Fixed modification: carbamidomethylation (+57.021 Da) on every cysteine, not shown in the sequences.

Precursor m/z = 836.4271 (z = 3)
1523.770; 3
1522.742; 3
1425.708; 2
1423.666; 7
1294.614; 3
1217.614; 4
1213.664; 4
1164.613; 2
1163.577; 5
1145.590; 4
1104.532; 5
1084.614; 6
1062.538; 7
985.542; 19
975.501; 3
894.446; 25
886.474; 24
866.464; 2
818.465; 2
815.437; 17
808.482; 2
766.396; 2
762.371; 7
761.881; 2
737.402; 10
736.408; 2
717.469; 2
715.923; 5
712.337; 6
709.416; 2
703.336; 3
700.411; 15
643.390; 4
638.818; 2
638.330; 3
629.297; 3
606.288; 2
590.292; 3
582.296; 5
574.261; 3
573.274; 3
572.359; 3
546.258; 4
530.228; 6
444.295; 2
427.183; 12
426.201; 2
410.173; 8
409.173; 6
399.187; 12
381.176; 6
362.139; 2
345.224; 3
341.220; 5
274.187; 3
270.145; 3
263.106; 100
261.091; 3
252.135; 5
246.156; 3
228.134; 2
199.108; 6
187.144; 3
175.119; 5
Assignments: 175.119 [y1], 274.187 [y2], 345.224 [y3], 444.295 [y4], 572.359 [y5], 643.390 [y6], 700.411 [y7], 815.437 [y8], 886.474 [y9], 985.542 [y10], 1084.614 [y11], 1213.664 [y12], 766.396 [b6], 894.446 [b7], 1062.538 [b9], 1163.577 [b10], 582.296 [b10^2], 1294.614 [b11], 1423.666 [b12], 712.337 [b12^2], 1522.742 [b13], 761.881 [b13^2], 1145.590 [b10-H2O], 638.818 [b11-H2O^2], 703.336 [b12-H2O^2], 228.134 [int(QV)], 252.135 [int(PAT-H2O)], 261.091 [int(ME)], 270.145 [int(PAT)], 362.139 [int(TME)], 530.228 [int(PATME)], 629.297 [int(PATMEV)]
Proposed sequence: VRFEYAQPATMEVVADGAQVAVR
Confidence: very high
Modified residues: none
Formula: C110H175N31O34S
Calculated mass: 2506.2638 Da
Mass error: -1.7 ppm
Intensity explained: 46%
Bonds covered: 16 of 22

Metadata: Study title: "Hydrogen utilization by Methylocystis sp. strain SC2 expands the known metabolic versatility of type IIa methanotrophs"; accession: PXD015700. Source species: Methylocystis hydrogenophila. Enzymatic digestion was performed using trypsin. Data acquired on Q Exactive.